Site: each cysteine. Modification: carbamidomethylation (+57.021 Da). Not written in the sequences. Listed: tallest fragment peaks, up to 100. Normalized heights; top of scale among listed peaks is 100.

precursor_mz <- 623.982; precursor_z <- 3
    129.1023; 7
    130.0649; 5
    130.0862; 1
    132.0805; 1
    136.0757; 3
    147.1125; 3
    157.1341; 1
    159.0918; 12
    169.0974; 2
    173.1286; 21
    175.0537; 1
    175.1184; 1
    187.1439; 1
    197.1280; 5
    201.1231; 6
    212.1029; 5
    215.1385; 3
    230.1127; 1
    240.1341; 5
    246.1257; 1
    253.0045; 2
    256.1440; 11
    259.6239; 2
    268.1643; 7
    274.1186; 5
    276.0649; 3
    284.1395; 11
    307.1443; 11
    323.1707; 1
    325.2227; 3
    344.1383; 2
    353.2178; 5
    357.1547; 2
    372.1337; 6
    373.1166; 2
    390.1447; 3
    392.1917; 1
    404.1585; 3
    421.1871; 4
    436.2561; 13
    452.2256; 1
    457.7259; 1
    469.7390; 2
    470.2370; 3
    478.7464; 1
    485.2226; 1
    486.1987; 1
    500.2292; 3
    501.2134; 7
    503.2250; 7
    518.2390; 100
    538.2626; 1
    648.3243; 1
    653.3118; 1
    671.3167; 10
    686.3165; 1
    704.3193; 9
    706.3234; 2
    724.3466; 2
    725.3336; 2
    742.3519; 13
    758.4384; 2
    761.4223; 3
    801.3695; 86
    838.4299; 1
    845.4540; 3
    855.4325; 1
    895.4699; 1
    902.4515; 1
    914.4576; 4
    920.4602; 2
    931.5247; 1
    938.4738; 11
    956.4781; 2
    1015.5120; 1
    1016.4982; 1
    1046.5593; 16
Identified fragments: 147.1125 (y1); 307.1443 (y2); 421.1871 (y3); 518.2390 (y4); 259.6239 (y4^2); 704.3193 (y5); 801.3695 (y6); 914.4576 (y7); 457.7259 (y7^2); 1015.5120 (y8); 274.1186 (b2); 503.2250 (b4); 671.3167 (b6); 742.3519 (b7); 855.4325 (b8); 956.4781 (b9); 129.1023 (y1-H2O); 130.0862 (y1-NH3); 404.1585 (y3-NH3); 500.2292 (y4-H2O); 501.2134 (y4-NH3); 357.1547 (b3-H2O); 485.2226 (b4-H2O); 486.1987 (b4-NH3); 653.3118 (b6-H2O); 724.3466 (b7-H2O); 725.3336 (b7-NH3); 938.4738 (b9-H2O); 246.1257 (a2); 169.0974 (int. PA); 187.1439 (int. LT-CO); 197.1280 (int. LT-H2O); 212.1029 (int. PN); 215.1385 (int. LT); 230.1127 (int. TQ); 240.1341 (int. PAA); 256.1440 (int. PW-CO); 284.1395 (int. PW); 353.2178 (int. PAAL); 372.1337 (int. PNC); 159.0918 (W immonium)
Peptide: WSTQPAALTLPWPNCK
Certainty: 0.99
Modifications: only the fixed ones
Theoretical neutral mass: 1868.9243 Da
Intensity explained: 75%
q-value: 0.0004
Source protein: Sushi domain-containing protein (NEMVEDRAFT_v1g232579, A7S1U3)
Location: 73-88
Organism: Nematostella vectensis

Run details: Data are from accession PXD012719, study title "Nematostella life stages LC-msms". organism=Nematostella vectensis. The enzyme used for digestion was trypsin. Spectrometer: Q Exactive. Fragment peaks have been charge-reduced to 1+ wherever their charge could be determined.